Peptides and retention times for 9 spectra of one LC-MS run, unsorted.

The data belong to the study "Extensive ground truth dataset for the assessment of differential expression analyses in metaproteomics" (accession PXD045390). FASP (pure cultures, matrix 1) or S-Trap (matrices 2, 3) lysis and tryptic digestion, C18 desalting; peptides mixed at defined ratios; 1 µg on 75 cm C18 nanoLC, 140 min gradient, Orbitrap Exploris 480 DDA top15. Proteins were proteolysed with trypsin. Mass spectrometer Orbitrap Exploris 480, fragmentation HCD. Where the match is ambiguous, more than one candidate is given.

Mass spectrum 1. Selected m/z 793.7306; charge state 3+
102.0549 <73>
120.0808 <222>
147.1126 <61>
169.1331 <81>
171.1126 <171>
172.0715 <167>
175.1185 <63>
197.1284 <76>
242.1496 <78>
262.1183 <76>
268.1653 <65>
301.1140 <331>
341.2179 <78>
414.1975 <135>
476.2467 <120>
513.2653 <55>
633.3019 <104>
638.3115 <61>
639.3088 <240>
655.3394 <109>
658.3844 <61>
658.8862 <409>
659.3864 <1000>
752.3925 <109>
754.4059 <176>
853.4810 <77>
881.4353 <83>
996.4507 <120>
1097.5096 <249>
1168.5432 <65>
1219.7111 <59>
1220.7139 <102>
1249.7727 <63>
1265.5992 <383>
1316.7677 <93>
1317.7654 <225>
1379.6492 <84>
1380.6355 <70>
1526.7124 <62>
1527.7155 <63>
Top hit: NGEIVAAVVFNPATDELYTAER (confidence 0.99)
Annotation:
102.0549 <73> = imm. E
120.0808 <222> = imm. F
147.1126 <61> = unassigned
169.1331 <81> = unassigned
171.1126 <171> = int. VA
172.0715 <167> = b2
175.1185 <63> = y1
197.1284 <76> = unassigned
242.1496 <78> = int. VAA
262.1183 <76> = int. FN
268.1653 <65> = unassigned
301.1140 <331> = b3
341.2179 <78> = int. VAAV
414.1975 <135> = b4
476.2467 <120> = y4
513.2653 <55> = b5
633.3019 <104> = y11^2+
638.3115 <61> = b7-17
639.3088 <240> = y5
655.3394 <109> = b7
658.3844 <61> = unassigned
658.8862 <409> = unassigned
659.3864 <1000> = unassigned
752.3925 <109> = y6
754.4059 <176> = b8
853.4810 <77> = b9
881.4353 <83> = y7
996.4507 <120> = unassigned
1097.5096 <249> = y9
1168.5432 <65> = y10
1219.7111 <59> = unassigned
1220.7139 <102> = unassigned
1249.7727 <63> = unassigned
1265.5992 <383> = y11
1316.7677 <93> = unassigned
1317.7654 <225> = unassigned
1379.6492 <84> = y12
1380.6355 <70> = unassigned
1526.7124 <62> = y13
1527.7155 <63> = y13 13C
tR = 119.5 min

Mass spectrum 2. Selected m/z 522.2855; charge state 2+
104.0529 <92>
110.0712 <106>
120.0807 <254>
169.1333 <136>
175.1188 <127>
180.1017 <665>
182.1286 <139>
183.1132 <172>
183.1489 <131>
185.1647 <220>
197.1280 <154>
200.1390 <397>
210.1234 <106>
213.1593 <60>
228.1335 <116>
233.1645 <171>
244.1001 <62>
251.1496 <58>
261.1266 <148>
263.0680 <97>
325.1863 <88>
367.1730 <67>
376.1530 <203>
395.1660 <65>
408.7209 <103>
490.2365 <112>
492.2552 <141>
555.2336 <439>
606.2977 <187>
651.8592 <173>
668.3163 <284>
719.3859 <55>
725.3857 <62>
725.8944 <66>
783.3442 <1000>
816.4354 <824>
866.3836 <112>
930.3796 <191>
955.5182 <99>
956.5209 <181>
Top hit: QVPINPYGR (confidence 0.99)
Annotation:
104.0529 <92> = unassigned
110.0712 <106> = unassigned
120.0807 <254> = unassigned
169.1333 <136> = unassigned
175.1188 <127> = y1
180.1017 <665> = unassigned
182.1286 <139> = unassigned
183.1132 <172> = unassigned
183.1489 <131> = unassigned
185.1647 <220> = unassigned
197.1280 <154> = unassigned
200.1390 <397> = a2
210.1234 <106> = b2-18
213.1593 <60> = unassigned
228.1335 <116> = b2
233.1645 <171> = unassigned
244.1001 <62> = unassigned
251.1496 <58> = unassigned
261.1266 <148> = unassigned
263.0680 <97> = unassigned
325.1863 <88> = b3
367.1730 <67> = unassigned
376.1530 <203> = unassigned
395.1660 <65> = unassigned
408.7209 <103> = y7^2+
490.2365 <112> = unassigned
492.2552 <141> = y4
555.2336 <439> = unassigned
606.2977 <187> = y5
651.8592 <173> = unassigned
668.3163 <284> = unassigned
719.3859 <55> = y6
725.3857 <62> = unassigned
725.8944 <66> = unassigned
783.3442 <1000> = unassigned
816.4354 <824> = y7
866.3836 <112> = unassigned
930.3796 <191> = unassigned
955.5182 <99> = unassigned
956.5209 <181> = unassigned
Probable co-eluting peptide: LM(ox)DIGC(cam)YR, charge 2, m/z 522.24; its peaks: b2 261.1266, b3 376.1530, y4 555.2336, y5 668.3163, y6 783.3442, y7 930.3796
tR = 58.3 min

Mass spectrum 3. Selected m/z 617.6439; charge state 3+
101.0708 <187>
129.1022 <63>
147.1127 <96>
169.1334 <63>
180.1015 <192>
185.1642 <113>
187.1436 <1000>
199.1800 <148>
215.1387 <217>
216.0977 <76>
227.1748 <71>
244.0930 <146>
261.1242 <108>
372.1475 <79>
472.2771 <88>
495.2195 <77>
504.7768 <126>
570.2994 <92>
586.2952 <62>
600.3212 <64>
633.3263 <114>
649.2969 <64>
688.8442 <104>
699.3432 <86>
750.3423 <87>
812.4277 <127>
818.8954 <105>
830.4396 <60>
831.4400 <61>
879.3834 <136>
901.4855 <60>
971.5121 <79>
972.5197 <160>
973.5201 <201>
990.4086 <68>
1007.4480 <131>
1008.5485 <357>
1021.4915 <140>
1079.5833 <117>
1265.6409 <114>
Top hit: TINEQGEAPVLEHGQTK (confidence 0.99)
Annotation:
101.0708 <187> = imm. Q
129.1022 <63> = y1-18
147.1127 <96> = y1
169.1334 <63> = unassigned
180.1015 <192> = y3-17^2+
185.1642 <113> = unassigned
187.1436 <1000> = a2
199.1800 <148> = unassigned
215.1387 <217> = b2
216.0977 <76> = int. NE-28
227.1748 <71> = unassigned
244.0930 <146> = int. NE
261.1242 <108> = unassigned
372.1475 <79> = unassigned
472.2771 <88> = unassigned
495.2195 <77> = unassigned
504.7768 <126> = y9^2+
570.2994 <92> = y5
586.2952 <62> = unassigned
600.3212 <64> = unassigned
633.3263 <114> = y12^2+
649.2969 <64> = unassigned
688.8442 <104> = y13-17^2+
699.3432 <86> = y6
750.3423 <87> = unassigned
812.4277 <127> = y7
818.8954 <105> = y15^2+
830.4396 <60> = unassigned
831.4400 <61> = unassigned
879.3834 <136> = unassigned
901.4855 <60> = unassigned
971.5121 <79> = unassigned
972.5197 <160> = unassigned
973.5201 <201> = unassigned
990.4086 <68> = unassigned
1007.4480 <131> = unassigned
1008.5485 <357> = y9
1021.4915 <140> = b10-18
1079.5833 <117> = y10
1265.6409 <114> = y12
tR = 48.7 min

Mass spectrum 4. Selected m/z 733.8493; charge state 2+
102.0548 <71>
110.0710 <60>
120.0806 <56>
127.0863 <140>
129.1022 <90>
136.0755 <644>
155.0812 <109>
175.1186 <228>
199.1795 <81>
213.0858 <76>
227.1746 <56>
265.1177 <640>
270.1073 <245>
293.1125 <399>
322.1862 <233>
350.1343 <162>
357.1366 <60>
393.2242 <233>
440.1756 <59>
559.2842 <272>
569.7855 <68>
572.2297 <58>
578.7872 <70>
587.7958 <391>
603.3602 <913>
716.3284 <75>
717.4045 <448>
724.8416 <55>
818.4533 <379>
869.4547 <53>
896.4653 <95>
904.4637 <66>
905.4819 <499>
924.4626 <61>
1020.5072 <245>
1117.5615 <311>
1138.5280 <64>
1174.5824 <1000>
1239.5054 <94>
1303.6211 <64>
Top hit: YEGPDSTNPLAFR (confidence 0.99)
Annotation:
102.0548 <71> = imm. E
110.0710 <60> = unassigned
120.0806 <56> = imm. F
127.0863 <140> = int. GP-28
129.1022 <90> = unassigned
136.0755 <644> = imm. Y
155.0812 <109> = int. GP
175.1186 <228> = y1
199.1795 <81> = unassigned
213.0858 <76> = int. PD
227.1746 <56> = unassigned
265.1177 <640> = a2
270.1073 <245> = int. GPD
293.1125 <399> = b2
322.1862 <233> = y2
350.1343 <162> = b3
357.1366 <60> = int. GPDS
393.2242 <233> = y3
440.1756 <59> = unassigned
559.2842 <272> = y10^2+
569.7855 <68> = unassigned
572.2297 <58> = unassigned
578.7872 <70> = y11-18^2+
587.7958 <391> = y11^2+
603.3602 <913> = y5
716.3284 <75> = unassigned
717.4045 <448> = y6
724.8416 <55> = p-18^2+
818.4533 <379> = y7
869.4547 <53> = unassigned
896.4653 <95> = unassigned
904.4637 <66> = unassigned
905.4819 <499> = y8
924.4626 <61> = unassigned
1020.5072 <245> = y9
1117.5615 <311> = y10
1138.5280 <64> = unassigned
1174.5824 <1000> = y11
1239.5054 <94> = unassigned
1303.6211 <64> = y12
tR = 82.9 min

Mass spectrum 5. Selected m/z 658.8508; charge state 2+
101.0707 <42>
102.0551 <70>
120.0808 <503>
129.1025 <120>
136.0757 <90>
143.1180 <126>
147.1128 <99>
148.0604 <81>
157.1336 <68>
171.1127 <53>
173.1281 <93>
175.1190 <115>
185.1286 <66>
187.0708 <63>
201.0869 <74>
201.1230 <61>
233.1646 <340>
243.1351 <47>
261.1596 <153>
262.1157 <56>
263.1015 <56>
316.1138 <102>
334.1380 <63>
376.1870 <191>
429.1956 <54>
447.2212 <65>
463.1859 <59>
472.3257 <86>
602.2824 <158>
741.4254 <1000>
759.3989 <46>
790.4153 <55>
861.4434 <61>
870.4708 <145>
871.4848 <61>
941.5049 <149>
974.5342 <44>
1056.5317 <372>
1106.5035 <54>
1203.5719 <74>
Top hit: LFDAEPGDAILR (confidence 0.90)
Annotation:
101.0707 <42> = unassigned
102.0551 <70> = imm. E
120.0808 <503> = imm. F
129.1025 <120> = unassigned
136.0757 <90> = unassigned
143.1180 <126> = unassigned
147.1128 <99> = unassigned
148.0604 <81> = unassigned
157.1336 <68> = int. AI-28
171.1127 <53> = unassigned
173.1281 <93> = unassigned
175.1190 <115> = y1
185.1286 <66> = int. AI
187.0708 <63> = int. DA
201.0869 <74> = int. AE
201.1230 <61> = unassigned
233.1646 <340> = a2
243.1351 <47> = unassigned
261.1596 <153> = b2
262.1157 <56> = unassigned
263.1015 <56> = int. FD
316.1138 <102> = int. DAE
334.1380 <63> = int. FDA
376.1870 <191> = b3
429.1956 <54> = unassigned
447.2212 <65> = b4
463.1859 <59> = int. FDAE
472.3257 <86> = y4
602.2824 <158> = unassigned
741.4254 <1000> = y7
759.3989 <46> = unassigned
790.4153 <55> = unassigned
861.4434 <61> = unassigned
870.4708 <145> = y8
871.4848 <61> = unassigned
941.5049 <149> = y9
974.5342 <44> = unassigned
1056.5317 <372> = y10
1106.5035 <54> = unassigned
1203.5719 <74> = unassigned
tR = 96.6 min

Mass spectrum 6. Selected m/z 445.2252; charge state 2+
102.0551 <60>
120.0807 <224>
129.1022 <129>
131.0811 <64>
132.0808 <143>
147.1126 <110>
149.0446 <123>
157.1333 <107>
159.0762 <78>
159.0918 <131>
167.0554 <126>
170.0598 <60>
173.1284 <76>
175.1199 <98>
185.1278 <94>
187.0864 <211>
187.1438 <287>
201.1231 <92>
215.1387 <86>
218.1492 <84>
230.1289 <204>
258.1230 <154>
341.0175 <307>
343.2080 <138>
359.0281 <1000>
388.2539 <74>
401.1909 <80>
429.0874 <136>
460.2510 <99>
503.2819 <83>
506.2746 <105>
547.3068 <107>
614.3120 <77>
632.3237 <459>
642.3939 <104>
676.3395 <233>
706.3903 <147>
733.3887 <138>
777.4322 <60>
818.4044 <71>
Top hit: AWEDGLAK (confidence 0.99)
Annotation:
102.0551 <60> = imm. E
120.0807 <224> = unassigned
129.1022 <129> = y1-18
131.0811 <64> = unassigned
132.0808 <143> = unassigned
147.1126 <110> = y1
149.0446 <123> = unassigned
157.1333 <107> = unassigned
159.0762 <78> = unassigned
159.0918 <131> = imm. W
167.0554 <126> = unassigned
170.0598 <60> = unassigned
173.1284 <76> = unassigned
175.1199 <98> = unassigned
185.1278 <94> = unassigned
187.0864 <211> = unassigned
187.1438 <287> = unassigned
201.1231 <92> = y2-17
215.1387 <86> = unassigned
218.1492 <84> = y2
230.1289 <204> = a2
258.1230 <154> = b2
341.0175 <307> = unassigned
343.2080 <138> = unassigned
359.0281 <1000> = unassigned
388.2539 <74> = y4
401.1909 <80> = y7-17^2+
429.0874 <136> = unassigned
460.2510 <99> = unassigned
503.2819 <83> = y5
506.2746 <105> = unassigned
547.3068 <107> = unassigned
614.3120 <77> = y6-18
632.3237 <459> = y6
642.3939 <104> = unassigned
676.3395 <233> = unassigned
706.3903 <147> = unassigned
733.3887 <138> = unassigned
777.4322 <60> = unassigned
818.4044 <71> = y7
tR = 58.7 min

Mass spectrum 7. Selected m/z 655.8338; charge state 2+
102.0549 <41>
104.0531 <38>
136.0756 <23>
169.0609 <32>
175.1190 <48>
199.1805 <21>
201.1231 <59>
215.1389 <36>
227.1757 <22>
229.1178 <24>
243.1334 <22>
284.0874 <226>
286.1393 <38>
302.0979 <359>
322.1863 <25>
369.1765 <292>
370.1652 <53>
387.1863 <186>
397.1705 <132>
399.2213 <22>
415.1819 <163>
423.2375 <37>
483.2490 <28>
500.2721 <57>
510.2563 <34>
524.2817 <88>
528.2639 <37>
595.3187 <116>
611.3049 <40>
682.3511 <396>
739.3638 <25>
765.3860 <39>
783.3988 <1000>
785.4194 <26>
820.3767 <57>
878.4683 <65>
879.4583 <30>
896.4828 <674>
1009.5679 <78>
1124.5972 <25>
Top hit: EGDILTSATTFR (confidence 0.99)
Annotation:
102.0549 <41> = a1
104.0531 <38> = unassigned
136.0756 <23> = unassigned
169.0609 <32> = b2-18
175.1190 <48> = y1
199.1805 <21> = int. IL-28
201.1231 <59> = int. DI-28
215.1389 <36> = int. LT
227.1757 <22> = int. IL
229.1178 <24> = int. DI
243.1334 <22> = unassigned
284.0874 <226> = b3-18
286.1393 <38> = int. GDI
302.0979 <359> = b3
322.1863 <25> = y2
369.1765 <292> = unassigned
370.1652 <53> = unassigned
387.1863 <186> = a4
397.1705 <132> = b4-18
399.2213 <22> = int. GDIL
415.1819 <163> = b4
423.2375 <37> = y3
483.2490 <28> = unassigned
500.2721 <57> = a5
510.2563 <34> = b5-18
524.2817 <88> = y4
528.2639 <37> = b5
595.3187 <116> = y5
611.3049 <40> = b6-18
682.3511 <396> = y6
739.3638 <25> = unassigned
765.3860 <39> = y7-18
783.3988 <1000> = y7
785.4194 <26> = unassigned
820.3767 <57> = unassigned
878.4683 <65> = y8-18
879.4583 <30> = y8-17
896.4828 <674> = y8
1009.5679 <78> = y9
1124.5972 <25> = y10
tR = 86.1 min

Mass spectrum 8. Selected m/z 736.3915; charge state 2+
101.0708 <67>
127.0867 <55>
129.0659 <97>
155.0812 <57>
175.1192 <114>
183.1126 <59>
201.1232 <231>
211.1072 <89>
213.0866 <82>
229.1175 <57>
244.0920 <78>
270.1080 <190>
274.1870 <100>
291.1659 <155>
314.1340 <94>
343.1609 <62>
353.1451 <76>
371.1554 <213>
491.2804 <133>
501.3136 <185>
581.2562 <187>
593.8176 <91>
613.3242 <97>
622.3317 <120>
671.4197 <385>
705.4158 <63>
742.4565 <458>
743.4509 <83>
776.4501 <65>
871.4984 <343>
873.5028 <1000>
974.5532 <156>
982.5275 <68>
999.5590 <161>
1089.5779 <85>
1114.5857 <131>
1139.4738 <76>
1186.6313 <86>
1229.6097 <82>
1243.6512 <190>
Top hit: EVGPDTPATITVSGK (confidence 0.90)
Annotation:
101.0708 <67> = unassigned
127.0867 <55> = int. GP-28
129.0659 <97> = unassigned
155.0812 <57> = int. GP
175.1192 <114> = unassigned
183.1126 <59> = unassigned
201.1232 <231> = a2
211.1072 <89> = b2-18
213.0866 <82> = int. PD
229.1175 <57> = b2
244.0920 <78> = unassigned
270.1080 <190> = int. GPD
274.1870 <100> = unassigned
291.1659 <155> = y3
314.1340 <94> = int. PDT
343.1609 <62> = unassigned
353.1451 <76> = unassigned
371.1554 <213> = int. GPDT
491.2804 <133> = y5
501.3136 <185> = unassigned
581.2562 <187> = b6-18
593.8176 <91> = y12^2+
613.3242 <97> = y13-18^2+
622.3317 <120> = y13^2+
671.4197 <385> = unassigned
705.4158 <63> = y7
742.4565 <458> = unassigned
743.4509 <83> = unassigned
776.4501 <65> = y8
871.4984 <343> = unassigned
873.5028 <1000> = y9
974.5532 <156> = y10
982.5275 <68> = unassigned
999.5590 <161> = unassigned
1089.5779 <85> = y11
1114.5857 <131> = unassigned
1139.4738 <76> = unassigned
1186.6313 <86> = y12
1229.6097 <82> = unassigned
1243.6512 <190> = y13
Probable co-eluting peptide: GANDDQEAGINIVR, charge 2, m/z 736.36; its peaks: b2 129.0659, y1 175.1192, y2 274.1870, y4 501.3136, y6 671.4197, y7 742.4565, y8 871.4984, y9 999.5590, y10 1114.5857, y11 1229.6097
tR = 69.0 min

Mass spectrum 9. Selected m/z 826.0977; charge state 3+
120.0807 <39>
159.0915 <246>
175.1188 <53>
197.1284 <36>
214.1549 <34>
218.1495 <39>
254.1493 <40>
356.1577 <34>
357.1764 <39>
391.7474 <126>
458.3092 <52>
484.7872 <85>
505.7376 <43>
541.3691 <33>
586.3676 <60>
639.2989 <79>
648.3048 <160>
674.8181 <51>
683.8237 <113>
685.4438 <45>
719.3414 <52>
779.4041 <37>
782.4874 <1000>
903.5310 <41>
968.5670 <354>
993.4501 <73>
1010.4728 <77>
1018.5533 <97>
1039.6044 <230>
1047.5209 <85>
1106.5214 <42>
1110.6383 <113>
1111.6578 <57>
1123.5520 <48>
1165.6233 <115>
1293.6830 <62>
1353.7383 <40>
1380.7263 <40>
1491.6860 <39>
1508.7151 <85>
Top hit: QIEGHTIC(cam)ALGDAAAWPVQGLIR (confidence 0.99)
Annotation:
120.0807 <39> = unassigned
159.0915 <246> = imm. W
175.1188 <53> = y1
197.1284 <36> = int. PV
214.1549 <34> = a2
218.1495 <39> = unassigned
254.1493 <40> = unassigned
356.1577 <34> = unassigned
357.1764 <39> = int. ALGD
391.7474 <126> = y7^2+
458.3092 <52> = y4
484.7872 <85> = y8^2+
505.7376 <43> = b9^2+
541.3691 <33> = unassigned
586.3676 <60> = y5
639.2989 <79> = b12-18^2+
648.3048 <160> = b12^2+
674.8181 <51> = b13-18^2+
683.8237 <113> = b13^2+
685.4438 <45> = unassigned
719.3414 <52> = b14^2+
779.4041 <37> = b7
782.4874 <1000> = y7
903.5310 <41> = unassigned
968.5670 <354> = y8
993.4501 <73> = b9-17
1010.4728 <77> = b9
1018.5533 <97> = unassigned
1039.6044 <230> = y9
1047.5209 <85> = unassigned
1106.5214 <42> = b10-17
1110.6383 <113> = y10
1111.6578 <57> = unassigned
1123.5520 <48> = b10
1165.6233 <115> = unassigned
1293.6830 <62> = unassigned
1353.7383 <40> = y13
1380.7263 <40> = unassigned
1491.6860 <39> = b15-17
1508.7151 <85> = b15
tR = 115.2 min